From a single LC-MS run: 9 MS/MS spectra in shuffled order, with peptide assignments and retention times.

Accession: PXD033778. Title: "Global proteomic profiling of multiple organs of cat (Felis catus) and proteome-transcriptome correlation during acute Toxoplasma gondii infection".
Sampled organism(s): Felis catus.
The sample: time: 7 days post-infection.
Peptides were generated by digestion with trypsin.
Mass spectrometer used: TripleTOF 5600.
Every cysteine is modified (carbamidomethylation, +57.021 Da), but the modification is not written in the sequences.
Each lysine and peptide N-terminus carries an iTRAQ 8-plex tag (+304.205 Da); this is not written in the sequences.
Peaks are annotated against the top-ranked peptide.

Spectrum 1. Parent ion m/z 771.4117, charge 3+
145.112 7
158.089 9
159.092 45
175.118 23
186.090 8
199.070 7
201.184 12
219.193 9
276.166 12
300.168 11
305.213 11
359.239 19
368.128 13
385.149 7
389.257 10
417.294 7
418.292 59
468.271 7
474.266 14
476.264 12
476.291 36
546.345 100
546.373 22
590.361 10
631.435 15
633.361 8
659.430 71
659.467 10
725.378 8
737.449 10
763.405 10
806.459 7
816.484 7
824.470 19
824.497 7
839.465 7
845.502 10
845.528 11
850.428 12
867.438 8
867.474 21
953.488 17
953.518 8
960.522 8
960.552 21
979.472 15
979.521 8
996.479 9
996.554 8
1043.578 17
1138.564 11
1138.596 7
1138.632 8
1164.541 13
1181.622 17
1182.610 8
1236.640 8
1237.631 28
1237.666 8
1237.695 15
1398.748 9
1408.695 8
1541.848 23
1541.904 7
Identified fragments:
* 175.118 = y1 +R
* 276.166 = y2 +T
* 389.257 = y3 +I
* 476.291 = y4 +S
* 418.292 = b1 +L
* 546.345 = b2 +Q
* 659.430 = b3 +I
* 845.528 = b4 +W
* 960.552 = b5 +D
* 158.089 = y1-NH3
* 1043.578 = b6-H2O
* 953.488 = b14-H2O 2+
* 631.435 = a3
* 300.168 = IW internal
* 159.092 = imm W
* 305.213 = tag ion
Call: LQIWDTAGQESFRSITR, probability 99%
Recorded at 45.2 min

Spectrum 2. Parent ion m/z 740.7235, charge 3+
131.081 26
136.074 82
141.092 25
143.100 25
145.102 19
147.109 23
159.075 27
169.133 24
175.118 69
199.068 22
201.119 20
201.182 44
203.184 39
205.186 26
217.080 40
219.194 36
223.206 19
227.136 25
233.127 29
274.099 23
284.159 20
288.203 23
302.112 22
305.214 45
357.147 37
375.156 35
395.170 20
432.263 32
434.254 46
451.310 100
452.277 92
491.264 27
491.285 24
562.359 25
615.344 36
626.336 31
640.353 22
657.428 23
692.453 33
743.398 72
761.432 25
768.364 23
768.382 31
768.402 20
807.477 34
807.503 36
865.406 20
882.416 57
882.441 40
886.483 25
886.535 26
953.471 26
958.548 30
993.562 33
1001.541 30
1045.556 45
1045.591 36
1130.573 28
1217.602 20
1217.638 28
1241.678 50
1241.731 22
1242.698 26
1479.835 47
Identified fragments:
* 175.118 = y1 +R
* 432.263 = y4 +GLS
* 1045.556 = y10
* 1241.678 = y12 +PV
* 434.254 = b1 +E
* 491.285 = b2 +G
* 768.382 = b4 +YN
* 882.416 = b5 +N
* 865.406 = b5-NH3
* 626.336 = a3
* 284.159 = PVS internal
* 136.074 = imm Y
Call: EGYNNPPVSGENLIGLSR, probability 99%
Recorded at 34.1 min

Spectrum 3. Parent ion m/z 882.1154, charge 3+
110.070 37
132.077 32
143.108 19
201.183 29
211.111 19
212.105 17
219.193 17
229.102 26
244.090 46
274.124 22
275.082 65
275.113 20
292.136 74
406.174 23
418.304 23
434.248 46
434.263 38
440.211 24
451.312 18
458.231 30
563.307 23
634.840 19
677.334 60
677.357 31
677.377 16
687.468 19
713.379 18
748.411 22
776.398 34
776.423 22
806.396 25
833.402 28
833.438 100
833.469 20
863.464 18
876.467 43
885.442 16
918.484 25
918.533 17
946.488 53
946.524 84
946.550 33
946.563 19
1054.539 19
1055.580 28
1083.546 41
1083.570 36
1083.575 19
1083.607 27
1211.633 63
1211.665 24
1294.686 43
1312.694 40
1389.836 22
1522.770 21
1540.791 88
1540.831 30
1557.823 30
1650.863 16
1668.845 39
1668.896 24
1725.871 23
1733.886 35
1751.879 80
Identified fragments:
* 292.136 = y2 +CI
* 406.174 = y3 +N
* 434.248 = b1 +E
* 563.307 = b2 +E
* 677.334 = b3 +N
* 776.398 = b4 +V
* 833.438 = b5 +G
* 946.524 = b6 +L
* 1083.575 = b7 +H
* 1211.633 = b8 +Q
* 1312.694 = b9 +T
* 713.379 = b10 2+ +L
* 1540.791 = b11 +D
* 1668.845 = b12 +Q
* 885.442 = b13 2+ +T
* 274.124 = y2-H2O
* 1294.686 = b9-H2O
* 1522.770 = b11-H2O
* 1650.863 = b12-H2O
* 1751.879 = b13-H2O
* 1054.539 = b16-H2O 2+
* 748.411 = a4
* 1055.580 = a7
* 244.090 = EN internal
* 275.082 = NC internal
* 110.070 = imm H
Call: EENVGLHQTLDQTLNELNCI, probability 99%
Recorded at 47.4 min

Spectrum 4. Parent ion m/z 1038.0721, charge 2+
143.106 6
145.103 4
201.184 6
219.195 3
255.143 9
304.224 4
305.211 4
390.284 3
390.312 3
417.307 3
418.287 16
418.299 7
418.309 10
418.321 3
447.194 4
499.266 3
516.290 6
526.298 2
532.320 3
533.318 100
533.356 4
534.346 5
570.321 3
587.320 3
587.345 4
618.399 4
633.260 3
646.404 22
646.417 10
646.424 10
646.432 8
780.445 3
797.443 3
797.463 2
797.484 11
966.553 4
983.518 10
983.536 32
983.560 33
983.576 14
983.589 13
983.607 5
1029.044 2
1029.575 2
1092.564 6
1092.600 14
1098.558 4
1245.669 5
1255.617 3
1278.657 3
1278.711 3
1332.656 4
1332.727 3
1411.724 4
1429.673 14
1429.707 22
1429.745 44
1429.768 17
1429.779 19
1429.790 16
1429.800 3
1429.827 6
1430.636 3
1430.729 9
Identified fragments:
* 516.290 = y4
* 587.320 = y5 +A
* 797.463 = y7 +PI
* 983.536 = y8 +W
* 1098.558 = y9 +D
* 1332.656 = y11 +SF
* 1429.745 = y12 +P
* 418.299 = b1 +I
* 533.318 = b2 +D
* 646.404 = b3 +I
* 1092.600 = b7
* 1278.657 = b8 +W
* 255.143 = y2-NH3
* 499.266 = y4-NH3
* 780.445 = y7-NH3
* 1411.724 = y12-H2O
* 618.399 = a3
* 1029.044 = precursor-H2O 2+
* 526.298 = PIAPF internal
* 633.260 = PSFDW internal
* 305.211 = tag ion
Call: IDIPSFDWPIAPFPR, probability 99%
Recorded at 52.3 min

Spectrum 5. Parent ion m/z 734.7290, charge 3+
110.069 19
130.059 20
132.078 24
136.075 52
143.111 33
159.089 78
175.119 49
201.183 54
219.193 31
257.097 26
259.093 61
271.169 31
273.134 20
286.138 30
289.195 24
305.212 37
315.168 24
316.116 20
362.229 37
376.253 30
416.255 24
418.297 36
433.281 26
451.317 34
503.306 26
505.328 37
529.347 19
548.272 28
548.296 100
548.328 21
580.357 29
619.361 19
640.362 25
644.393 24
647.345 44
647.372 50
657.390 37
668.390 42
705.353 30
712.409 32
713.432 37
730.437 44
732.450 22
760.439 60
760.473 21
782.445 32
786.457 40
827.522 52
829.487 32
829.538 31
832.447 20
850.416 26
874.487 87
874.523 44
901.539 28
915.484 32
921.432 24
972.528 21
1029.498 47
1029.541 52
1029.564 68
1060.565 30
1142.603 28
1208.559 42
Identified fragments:
* 175.119 = y1 +R
* 416.255 = y3 +IQ
* 529.347 = y4 +I
* 657.390 = y5 +Q
* 786.457 = y6 +E
* 915.484 = y7 +E
* 1029.541 = y8 +N
* 1142.603 = y9 +L
* 548.296 = b2 +QD
* 647.372 = b3 +V
* 760.439 = b4 +L
* 874.487 = b5 +N
* 1060.565 = b6 +W
* 640.362 = y5-NH3
* 619.361 = a3
* 732.450 = a4
* 159.089 = imm W
* 305.212 = tag ion
Call: QDVLNWLNEEQIIQR, probability 99%
Recorded at 47.3 min

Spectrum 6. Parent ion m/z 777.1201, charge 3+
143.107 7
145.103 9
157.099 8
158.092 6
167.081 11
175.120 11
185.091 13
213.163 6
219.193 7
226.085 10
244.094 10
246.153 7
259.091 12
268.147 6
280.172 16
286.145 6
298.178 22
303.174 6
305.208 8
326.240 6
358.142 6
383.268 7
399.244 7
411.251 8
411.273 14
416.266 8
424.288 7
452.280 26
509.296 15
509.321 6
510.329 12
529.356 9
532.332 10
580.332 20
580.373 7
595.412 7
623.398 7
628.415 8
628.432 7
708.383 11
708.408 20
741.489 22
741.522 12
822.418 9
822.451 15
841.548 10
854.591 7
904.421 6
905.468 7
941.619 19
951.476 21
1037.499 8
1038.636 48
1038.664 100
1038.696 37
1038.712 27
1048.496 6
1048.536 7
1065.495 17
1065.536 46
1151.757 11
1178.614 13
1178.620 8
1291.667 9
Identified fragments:
* 175.120 = y1 +R
* 303.174 = y2 +Q
* 416.266 = y3 +L
* 529.356 = y4 +L
* 628.415 = y5 +V
* 741.489 = y6 +L
* 854.591 = y7 +I
* 941.619 = y8 +S
* 1038.664 = y9 +P
* 1151.757 = y10 +L
* 452.280 = b1 +F
* 509.296 = b2 +G
* 580.332 = b3 +A
* 708.408 = b4 +Q
* 822.451 = b5 +N
* 951.476 = b6 +E
* 1065.536 = b7 +N
* 1178.614 = b8 +L
* 158.092 = y1-NH3
* 1048.496 = b7-NH3
* 424.288 = a1
* 157.099 = PS-CO internal
* 167.081 = PS-H2O internal
* 185.091 = PS internal
* 226.085 = NE-H2O internal
* 244.094 = NE internal
* 298.178 = LPS internal
* 510.329 = PSILV internal
Call: FGAQNENLLPSILVLLQR, probability 99%
Recorded at 53.6 min

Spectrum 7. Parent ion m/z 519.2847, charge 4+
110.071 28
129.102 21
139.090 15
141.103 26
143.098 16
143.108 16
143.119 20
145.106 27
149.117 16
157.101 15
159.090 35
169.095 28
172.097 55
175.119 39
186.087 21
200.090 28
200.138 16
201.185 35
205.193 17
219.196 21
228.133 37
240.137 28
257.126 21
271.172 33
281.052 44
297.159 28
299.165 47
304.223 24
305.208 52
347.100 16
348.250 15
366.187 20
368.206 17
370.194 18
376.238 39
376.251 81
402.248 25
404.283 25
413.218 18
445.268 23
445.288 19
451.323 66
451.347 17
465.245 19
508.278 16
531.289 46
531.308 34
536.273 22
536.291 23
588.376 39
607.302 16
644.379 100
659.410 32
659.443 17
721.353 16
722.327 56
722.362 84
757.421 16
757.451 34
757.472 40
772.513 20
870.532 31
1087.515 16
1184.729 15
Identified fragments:
* 175.119 = y1 +R
* 402.248 = y3 +NL
* 531.289 = y4 +E
* 644.379 = y5 +L
* 757.451 = y6 +L
* 870.532 = y7 +I
* 376.251 = b1 +A
* 536.273 = b2 +C
* 271.172 = y2-NH3
* 1087.515 = b9-H2O
* 348.250 = a1
* 508.278 = a2
* 240.137 = PAA internal
* 297.159 = PAAG internal
* 347.100 = CAD internal
Call: ACADPAAGSVILLENLR, probability 99%
Recorded at 44.7 min

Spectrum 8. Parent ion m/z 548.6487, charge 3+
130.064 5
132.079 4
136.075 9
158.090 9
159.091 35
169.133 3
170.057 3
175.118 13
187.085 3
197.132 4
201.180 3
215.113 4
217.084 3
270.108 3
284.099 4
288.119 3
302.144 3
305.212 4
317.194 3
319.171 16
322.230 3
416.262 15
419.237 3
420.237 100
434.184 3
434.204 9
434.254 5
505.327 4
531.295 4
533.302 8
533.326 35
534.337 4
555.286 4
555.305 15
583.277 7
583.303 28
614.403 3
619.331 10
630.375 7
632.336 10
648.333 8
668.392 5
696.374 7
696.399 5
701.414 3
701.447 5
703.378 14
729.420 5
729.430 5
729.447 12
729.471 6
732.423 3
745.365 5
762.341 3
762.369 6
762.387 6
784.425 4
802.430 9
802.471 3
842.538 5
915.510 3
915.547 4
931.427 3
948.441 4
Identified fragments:
* 175.118 = y1 +R
* 317.194 = y3 +AA
* 416.262 = y4 +V
* 531.295 = y5 +D
* 632.336 = y6 +T
* 703.378 = y7 +A
* 802.430 = y8 +V
* 915.510 = y9 +L
* 420.237 = b1 +D
* 533.326 = b2 +I
* 630.375 = b3 +P
* 729.447 = b4 +V
* 842.538 = b5 +L
* 158.090 = y1-NH3
* 784.425 = y8-H2O
* 505.327 = a2
* 701.447 = a4
* 217.084 = TD internal
* 270.108 = ATD-H2O internal
* 288.119 = ATD internal
* 305.212 = tag ion
Call: DIPVLVATDVAAR, probability 99%
Recorded at 39.4 min

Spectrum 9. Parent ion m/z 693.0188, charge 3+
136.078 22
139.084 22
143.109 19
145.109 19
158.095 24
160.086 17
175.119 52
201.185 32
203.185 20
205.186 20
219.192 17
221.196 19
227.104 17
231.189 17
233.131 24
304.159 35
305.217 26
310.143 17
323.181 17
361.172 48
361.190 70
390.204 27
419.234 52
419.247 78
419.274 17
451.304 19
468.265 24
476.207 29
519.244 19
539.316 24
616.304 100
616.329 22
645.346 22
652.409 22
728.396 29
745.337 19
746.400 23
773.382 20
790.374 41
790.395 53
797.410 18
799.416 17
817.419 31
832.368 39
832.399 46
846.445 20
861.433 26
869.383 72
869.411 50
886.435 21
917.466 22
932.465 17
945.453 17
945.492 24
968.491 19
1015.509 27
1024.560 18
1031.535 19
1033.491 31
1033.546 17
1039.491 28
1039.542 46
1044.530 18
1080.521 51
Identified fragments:
* 175.119 = y1 +R
* 390.204 = y3 +SQ
* 519.244 = y4 +E
* 616.304 = y5 +P
* 745.337 = y6 +E
* 832.368 = y7 +S
* 945.453 = y8 +L
* 1044.530 = y9 +V
* 419.247 = b1 +N
* 645.346 = b3 +PE
* 746.400 = b4 +T
* 817.419 = b5 +A
* 1033.491 = b7 +SE
* 158.095 = y1-NH3
* 728.396 = b4-H2O
* 799.416 = b5-H2O
* 886.435 = b6-H2O
* 1015.509 = b7-H2O
Call: NPETASEVLSEPESQR, probability 99%
Recorded at 27.2 min